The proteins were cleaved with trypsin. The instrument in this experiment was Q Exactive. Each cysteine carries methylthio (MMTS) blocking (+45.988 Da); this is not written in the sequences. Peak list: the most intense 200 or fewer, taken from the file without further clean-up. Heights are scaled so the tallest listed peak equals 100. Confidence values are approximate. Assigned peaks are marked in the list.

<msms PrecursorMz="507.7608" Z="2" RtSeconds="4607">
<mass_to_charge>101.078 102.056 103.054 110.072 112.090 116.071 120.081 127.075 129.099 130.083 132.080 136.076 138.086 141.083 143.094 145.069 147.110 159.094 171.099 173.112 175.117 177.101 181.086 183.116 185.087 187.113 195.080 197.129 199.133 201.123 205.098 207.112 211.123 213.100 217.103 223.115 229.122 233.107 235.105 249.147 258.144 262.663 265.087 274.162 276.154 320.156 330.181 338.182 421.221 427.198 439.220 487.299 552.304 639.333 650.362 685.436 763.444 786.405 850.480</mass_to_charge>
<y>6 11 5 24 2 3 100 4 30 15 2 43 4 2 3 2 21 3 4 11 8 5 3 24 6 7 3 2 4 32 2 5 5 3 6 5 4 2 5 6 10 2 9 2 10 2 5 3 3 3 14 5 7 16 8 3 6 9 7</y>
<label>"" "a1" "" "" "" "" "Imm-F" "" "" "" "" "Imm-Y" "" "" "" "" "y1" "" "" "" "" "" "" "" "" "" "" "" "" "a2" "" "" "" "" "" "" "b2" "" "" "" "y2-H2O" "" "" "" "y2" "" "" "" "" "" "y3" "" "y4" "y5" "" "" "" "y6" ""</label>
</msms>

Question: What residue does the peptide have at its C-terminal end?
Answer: It is lysine (K).

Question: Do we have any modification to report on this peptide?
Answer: Negative.

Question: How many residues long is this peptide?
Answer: Residue count: 8.

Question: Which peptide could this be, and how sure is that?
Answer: EVFSLYEK
Assignment confidence: 0.99
Next best: -

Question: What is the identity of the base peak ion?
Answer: m/z 120.081: Imm-F, the immonium ion of phenylalanine.

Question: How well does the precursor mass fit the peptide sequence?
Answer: From the calculated m/z, 507.7608, an error of +0.1 ppm follows.

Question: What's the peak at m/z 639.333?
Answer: The peak at m/z 639.333 belongs to y5, i.e. the last 5 residues (SLYEK), charge 1+.